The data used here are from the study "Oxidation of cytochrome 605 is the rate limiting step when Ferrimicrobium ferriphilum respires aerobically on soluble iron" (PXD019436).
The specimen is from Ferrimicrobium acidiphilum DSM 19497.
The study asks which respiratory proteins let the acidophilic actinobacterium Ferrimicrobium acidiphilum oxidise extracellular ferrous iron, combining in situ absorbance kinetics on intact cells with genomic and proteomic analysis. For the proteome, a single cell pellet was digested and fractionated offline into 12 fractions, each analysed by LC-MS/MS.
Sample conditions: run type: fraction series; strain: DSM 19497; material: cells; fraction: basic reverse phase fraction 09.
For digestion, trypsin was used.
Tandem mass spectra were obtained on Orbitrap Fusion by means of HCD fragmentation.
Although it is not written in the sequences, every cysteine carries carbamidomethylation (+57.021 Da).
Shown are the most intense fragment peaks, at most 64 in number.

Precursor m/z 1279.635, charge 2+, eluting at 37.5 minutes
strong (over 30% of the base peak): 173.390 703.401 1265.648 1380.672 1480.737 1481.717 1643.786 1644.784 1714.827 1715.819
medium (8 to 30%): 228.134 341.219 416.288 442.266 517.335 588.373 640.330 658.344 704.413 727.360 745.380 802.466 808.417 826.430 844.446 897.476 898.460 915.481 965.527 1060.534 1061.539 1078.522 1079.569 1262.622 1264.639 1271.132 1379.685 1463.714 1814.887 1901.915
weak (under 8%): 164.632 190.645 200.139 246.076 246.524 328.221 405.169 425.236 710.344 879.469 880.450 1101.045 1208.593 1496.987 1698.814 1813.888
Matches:
- NLLTSESVAYTNGQ[Deamidated]NYVN[Deamidated]ATGLVK [0.60]
- NLLTSESVAYTN[Deamidated]GQNYVN[Deamidated]ATGLVK [0.30]
From protein: Type II secretion system protein G (epsG, A0A0D8FU61) | Protein positions: 57-80 | Neutral mass: 2557.255 Da
Peak identities (first sequence): y4 416.29; y5 517.34; y6 588.37; y7 703.40; y8 802.47; y9 965.53; y10 1079.57; y11 1208.59; y12 1265.65; y13 1379.69; y14 1480.74; y15 1643.79; y16 1714.83; y17 1813.89; b2 228.13; b3 341.22; b4 442.27; b6 658.34; b7 745.38; b8 844.45; b9 915.48; b10 1078.52; y14-NH3 1463.71; b4-NH3 425.24; b6-H2O 640.33; b7-H2O 727.36; b8-H2O 826.43; b9-H2O 897.48; b9-NH3 898.46; b10-H2O 1060.53; a2 200.14; precursor-NH3^2 1271.13; int LLT 328.22; b10-H2O isotope 1061.54; y17 isotope 1814.89